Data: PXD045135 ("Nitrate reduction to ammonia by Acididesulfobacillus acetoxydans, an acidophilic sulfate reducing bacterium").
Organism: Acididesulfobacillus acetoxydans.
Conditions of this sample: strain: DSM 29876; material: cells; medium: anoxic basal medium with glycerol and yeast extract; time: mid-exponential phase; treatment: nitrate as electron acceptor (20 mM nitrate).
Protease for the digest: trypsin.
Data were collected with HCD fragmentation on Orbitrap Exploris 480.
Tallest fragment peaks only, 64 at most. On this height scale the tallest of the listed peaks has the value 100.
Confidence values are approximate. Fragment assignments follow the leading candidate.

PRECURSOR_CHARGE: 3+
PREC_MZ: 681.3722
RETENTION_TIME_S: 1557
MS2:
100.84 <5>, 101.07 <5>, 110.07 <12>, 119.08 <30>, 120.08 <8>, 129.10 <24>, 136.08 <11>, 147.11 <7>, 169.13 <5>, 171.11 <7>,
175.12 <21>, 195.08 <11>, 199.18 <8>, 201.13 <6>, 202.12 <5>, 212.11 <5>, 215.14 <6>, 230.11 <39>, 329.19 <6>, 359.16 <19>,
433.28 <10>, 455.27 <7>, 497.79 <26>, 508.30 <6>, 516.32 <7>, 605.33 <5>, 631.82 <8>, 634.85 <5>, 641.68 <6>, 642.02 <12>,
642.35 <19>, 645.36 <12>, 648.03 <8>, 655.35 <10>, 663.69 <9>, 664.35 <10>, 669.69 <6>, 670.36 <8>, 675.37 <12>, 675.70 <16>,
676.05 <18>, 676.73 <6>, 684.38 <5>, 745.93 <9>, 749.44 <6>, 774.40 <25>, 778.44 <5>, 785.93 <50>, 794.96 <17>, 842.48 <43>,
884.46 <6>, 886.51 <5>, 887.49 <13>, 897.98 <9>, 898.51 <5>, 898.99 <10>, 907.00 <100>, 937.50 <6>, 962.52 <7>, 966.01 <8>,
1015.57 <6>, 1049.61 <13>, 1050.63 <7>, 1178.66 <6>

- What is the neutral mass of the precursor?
  The neutral mass is 2041.095 Da, from (m/z − 1.00728) × 3.

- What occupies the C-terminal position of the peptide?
  R (arginine).

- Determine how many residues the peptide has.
  A total of 17 residues.

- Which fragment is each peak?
  175.12 = y1 +R | 516.32 = y4 +EIV | 645.36 = y5 +E | 774.40 = y6 +E | 887.49 = y7 +L | 1015.57 = y8 +K | 508.30 = y8^2+ | 785.93 = y13^2+ | 842.48 = y14^2+ +I | 907.00 = y15^2+ +E | 230.11 = b2 +TQ | 359.16 = b3 +E | 634.85 = b11^2+ | 684.38 = y11-H2O^2+ | 897.98 = y15-H2O^2+ | 962.52 = y16-NH3^2+ | 212.11 = b2-H2O | 202.12 = a2 | 675.37 = precursor-H2O^3+ | 675.70 = precursor-NH3^3+ | 171.11 = internal IG | 455.27 = internal IGQR | 101.07 = immonium Q

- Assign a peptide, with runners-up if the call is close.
  TQEIGQRVDKLEEEIVR
Estimated confidence: 99%
Runners-up: -

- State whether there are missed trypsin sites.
  Missed cleavage count: 2; located after R7 and K10.

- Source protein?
  DNA-directed DNA polymerase (DEACI_0489, A0A8S0Y1R6), residues 368 to 384.

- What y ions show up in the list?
  y1, y4, y5, y6, y7, y8, y13, y14 and y15.